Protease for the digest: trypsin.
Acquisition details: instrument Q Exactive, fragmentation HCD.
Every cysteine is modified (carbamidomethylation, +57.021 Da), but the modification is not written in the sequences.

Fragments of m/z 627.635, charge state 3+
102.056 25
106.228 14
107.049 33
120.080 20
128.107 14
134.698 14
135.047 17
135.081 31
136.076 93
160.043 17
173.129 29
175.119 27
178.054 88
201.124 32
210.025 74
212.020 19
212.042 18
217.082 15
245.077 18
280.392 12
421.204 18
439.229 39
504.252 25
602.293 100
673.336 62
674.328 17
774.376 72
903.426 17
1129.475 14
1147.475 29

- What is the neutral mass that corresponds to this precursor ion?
  The calculation (m/z − 1.00728) × 3 returns 1879.883 Da.

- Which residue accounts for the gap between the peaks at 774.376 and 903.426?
  The spacing comes out at 129.050. That corresponds to glutamate (E), residue mass 129.043.

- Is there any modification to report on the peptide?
  Negative.

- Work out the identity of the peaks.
  y1 +R = 175.119, y3 +TY = 439.229, y4 +Y = 602.293, y5 +A = 673.336, y6 +T = 774.376, y7 +E = 903.426, y9 +DE = 1147.475, b2 +VT = 201.124, y9-H2O = 1129.475, a2 = 173.129, internal DE-CO = 217.082, internal DE = 245.077, imm E = 102.056, imm Y = 136.076

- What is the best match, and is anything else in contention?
  VTYSGLLDEETAYTYR
Assignment confidence: very high

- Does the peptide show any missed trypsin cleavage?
  No, none.

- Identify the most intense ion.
  m/z 602.293 is assigned as y4, that is, the last 4 residues (YTYR), charge 1+.